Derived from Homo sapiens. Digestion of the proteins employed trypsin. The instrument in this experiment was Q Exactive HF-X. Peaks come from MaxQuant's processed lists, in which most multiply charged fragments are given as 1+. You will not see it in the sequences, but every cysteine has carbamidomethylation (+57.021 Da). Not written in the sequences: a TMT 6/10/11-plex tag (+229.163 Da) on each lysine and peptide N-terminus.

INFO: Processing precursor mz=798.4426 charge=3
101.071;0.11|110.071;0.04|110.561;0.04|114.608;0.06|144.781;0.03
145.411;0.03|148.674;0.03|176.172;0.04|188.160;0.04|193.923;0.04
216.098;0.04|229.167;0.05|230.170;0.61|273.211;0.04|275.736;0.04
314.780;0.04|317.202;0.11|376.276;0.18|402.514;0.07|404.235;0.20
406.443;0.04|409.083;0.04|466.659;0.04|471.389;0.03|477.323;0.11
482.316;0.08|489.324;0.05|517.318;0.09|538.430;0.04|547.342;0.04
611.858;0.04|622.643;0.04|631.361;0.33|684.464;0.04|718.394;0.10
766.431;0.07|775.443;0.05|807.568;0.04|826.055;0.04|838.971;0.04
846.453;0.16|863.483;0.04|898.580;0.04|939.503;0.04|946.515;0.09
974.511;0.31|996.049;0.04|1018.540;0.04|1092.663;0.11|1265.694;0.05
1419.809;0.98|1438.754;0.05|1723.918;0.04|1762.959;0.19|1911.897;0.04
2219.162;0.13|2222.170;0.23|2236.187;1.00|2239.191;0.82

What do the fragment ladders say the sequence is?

The precursor sits at m/z 798.4426 with charge 3+, so the neutral mass is 2392.306 Da.

For the y series, read from the C-terminus and start from water plus a proton (19.018):
y1 376.276: +357.258 = K(+229.16)
y2 477.323: +101.047 = T
y? 1092.663: +615.340 = residues not identified by this step
y? 1419.809: +327.146 = residues not identified by this step
y? 1762.959: +343.150 = residues not identified by this step
Going from the last y ion to the whole peptide (MH+): 630.35 = residues not identified by this step

b series, N-terminal residue first, counted from a proton (1.007):
b1 317.202: +316.195 = S with the terminal +229.16
b2 404.235: +87.033 = S
b3 517.318: +113.083 = L/I
b4 631.361: +114.043 = N
b5 718.394: +87.033 = S
b6 846.453: +128.059 = Q
b7 974.511: +128.058 = Q

That gives SSLNSQQ(327.146 Da)(615.340 Da)TK; these steps do not settle the rest. Each L may be isoleucine.

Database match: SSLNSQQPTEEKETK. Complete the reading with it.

PTE accounts for the 327.146 gap (calc. 327.143).
EK[+229.1629]E accounts for the 615.340 gap (calc. 615.343).
Peptide mass: 2392.305 Da (calculated).

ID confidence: 0.99
Fragment ions: imm Q (101.071), whole tag (230.170), b1 (317.202), y1 (376.276), b2 (404.235), y2 (477.323), y4++ (482.316), a3 (489.324), b3 (517.318), b4 (631.361), b5 (718.394), b6 (846.453), a7 (946.515), b7 (974.511), y5 (1092.663), y8 (1419.809), y11 (1762.959)